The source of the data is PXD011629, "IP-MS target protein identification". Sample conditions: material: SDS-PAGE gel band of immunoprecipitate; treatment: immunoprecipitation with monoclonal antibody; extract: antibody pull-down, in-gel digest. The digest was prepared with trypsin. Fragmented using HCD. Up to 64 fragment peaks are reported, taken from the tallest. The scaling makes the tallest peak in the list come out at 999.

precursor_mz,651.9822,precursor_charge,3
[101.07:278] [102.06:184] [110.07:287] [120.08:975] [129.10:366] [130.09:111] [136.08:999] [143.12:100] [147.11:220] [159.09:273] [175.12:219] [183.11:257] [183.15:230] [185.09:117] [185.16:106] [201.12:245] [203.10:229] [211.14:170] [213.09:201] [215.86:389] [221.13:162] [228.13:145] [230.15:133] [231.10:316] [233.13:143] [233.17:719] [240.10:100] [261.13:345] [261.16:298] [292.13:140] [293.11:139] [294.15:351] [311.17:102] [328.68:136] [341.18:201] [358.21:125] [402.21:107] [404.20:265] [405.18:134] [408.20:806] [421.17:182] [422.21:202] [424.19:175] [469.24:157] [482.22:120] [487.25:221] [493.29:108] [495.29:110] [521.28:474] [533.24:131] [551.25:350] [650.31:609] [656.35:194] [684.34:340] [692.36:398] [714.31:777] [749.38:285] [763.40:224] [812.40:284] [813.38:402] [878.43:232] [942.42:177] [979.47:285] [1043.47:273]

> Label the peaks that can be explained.
  147.11 y1+
  294.15 y2+
  422.21 y3+
  551.25 y4+
  714.31 y5+
  813.38 y6+
  942.42 y7+
  1043.47 y8+
  261.16 b2+
  408.20 b3+
  521.28 b4+
  684.34 b5+
  812.40 b6+
  129.10 y1-H2O+
  130.09 y1-NH3+
  230.15 y2-CH4SO+
  358.21 y3-CH4SO+
  404.20 y3-H2O+
  405.18 y3-NH3+
  487.25 y4-CH4SO+
  533.24 y4-H2O+
  650.31 y5-CH4SO+
  749.38 y6-CH4SO+
  878.43 y7-CH4SO+
  979.47 y8-CH4SO+
  233.17 a2+
  493.29 a4+
  656.35 a5+
  183.11 internal VT-H2O
  201.12 internal VT
  203.10 internal TE-CO
  213.09 internal TE-H2O
  228.13 internal QV
  231.10 internal TE
  233.13 internal IM(ox)-CO
  261.13 internal IM(ox)
  292.13 internal YQ
  293.11 internal YE
  421.17 internal YEQ
  424.19 internal M(ox)LY
  101.07 imm. Q
  102.06 imm. E
  120.08 imm. F
  136.08 imm. Y

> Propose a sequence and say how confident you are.
FIM(ox)LYQVTEVYEQM(ox)K
Est. probability: 99%